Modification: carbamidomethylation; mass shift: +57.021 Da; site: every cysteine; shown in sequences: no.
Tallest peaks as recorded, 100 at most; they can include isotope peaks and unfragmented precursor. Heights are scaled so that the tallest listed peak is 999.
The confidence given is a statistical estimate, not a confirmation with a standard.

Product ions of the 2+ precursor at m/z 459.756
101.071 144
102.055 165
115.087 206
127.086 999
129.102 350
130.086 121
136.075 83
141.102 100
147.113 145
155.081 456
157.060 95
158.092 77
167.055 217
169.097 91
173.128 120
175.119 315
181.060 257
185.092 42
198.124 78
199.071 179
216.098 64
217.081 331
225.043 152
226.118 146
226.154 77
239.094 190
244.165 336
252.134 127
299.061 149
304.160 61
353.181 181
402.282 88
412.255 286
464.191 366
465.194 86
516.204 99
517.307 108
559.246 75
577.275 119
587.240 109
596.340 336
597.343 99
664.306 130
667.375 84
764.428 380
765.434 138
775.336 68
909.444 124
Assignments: y1+ (147.113), y2+ (244.165), y4+ (412.255), y6+ (596.340), y7+ (667.375), y8+ (764.428), b2+ (155.081), b3+ (252.134), y1-H2O+ (129.102), y1-NH3+ (130.086), y2-H2O+ (226.154), a2+ (127.086), internal-PAPS (353.181), y6+ iso1 (597.343), y8+ iso1 (765.434)
Best match: GPPAPSPAPK
Match probability: 99%
Modified residues: none
Chemical formula: C42H67N11O12
Backbone bonds with an ion: 6 of 9
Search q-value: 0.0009
Protein: Zyxin (ZYX, F7DZB2)
Residues: 352-361
Species: Equus caballus
Precursor neutral mass: 917.497 Da
Order not fixed by the main ion series: G1-P2, P5-S6, P7-A8
Probable second peptide in the scan: DDREAQSICER (3+), giving y1+ (175.119), y2+ (304.160), y3+ (464.191), b4+ (516.204), y4+ (577.275), b5+ (587.240), y5+ (664.306)

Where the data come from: Species sampled: Equus caballus. Proteins were proteolysed with trypsin. The experiment used Q Exactive as its mass spectrometer.